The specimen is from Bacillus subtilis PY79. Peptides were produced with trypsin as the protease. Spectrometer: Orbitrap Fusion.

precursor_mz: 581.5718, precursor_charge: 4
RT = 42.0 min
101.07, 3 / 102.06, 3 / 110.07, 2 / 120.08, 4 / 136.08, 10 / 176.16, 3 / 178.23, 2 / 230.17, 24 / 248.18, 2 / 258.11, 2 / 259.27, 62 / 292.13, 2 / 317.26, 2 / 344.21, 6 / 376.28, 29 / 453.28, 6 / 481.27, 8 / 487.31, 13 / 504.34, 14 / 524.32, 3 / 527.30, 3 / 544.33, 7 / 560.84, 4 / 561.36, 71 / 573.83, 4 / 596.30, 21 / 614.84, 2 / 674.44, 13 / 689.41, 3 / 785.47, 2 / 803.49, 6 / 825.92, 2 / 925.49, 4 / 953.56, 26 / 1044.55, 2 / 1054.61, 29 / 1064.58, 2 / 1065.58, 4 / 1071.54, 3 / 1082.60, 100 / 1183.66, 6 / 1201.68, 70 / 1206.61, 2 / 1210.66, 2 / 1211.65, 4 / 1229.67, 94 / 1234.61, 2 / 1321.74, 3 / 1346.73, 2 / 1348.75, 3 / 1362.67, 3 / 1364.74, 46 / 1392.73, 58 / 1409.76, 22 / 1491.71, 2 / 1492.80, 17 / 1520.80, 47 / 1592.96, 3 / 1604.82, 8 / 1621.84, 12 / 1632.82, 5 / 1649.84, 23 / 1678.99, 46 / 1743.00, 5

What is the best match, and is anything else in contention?
[TMT6plex]-NHDK[TMT6plex]EFYQEIGQK[TMT6plex] (almost certain)

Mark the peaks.
- imm. Q, 101.07
- imm. E, 102.06
- imm. H, 110.07
- imm. F, 120.08
- imm. Y, 136.08
- whole tag, 230.17
- int(QE), 258.11
- int(YQ), 292.13
- b1, 344.21
- y1, 376.28
- a2, 453.28
- b2, 481.27
- y2-NH3, 487.31
- y2, 504.34
- y3-NH3, 544.33
- y3, 561.36
- b3, 596.30
- y4, 674.44
- y5-H2O, 785.47
- y5, 803.49
- b4, 953.56
- a5, 1054.61
- b5-NH3, 1065.58
- b5, 1082.60
- a6, 1201.68
- b6-H2O, 1211.65
- b6, 1229.67
- a7, 1364.74
- b7, 1392.73
- a8, 1492.80
- b8, 1520.80
- a9, 1621.84
- b9-NH3, 1632.82
- b9, 1649.84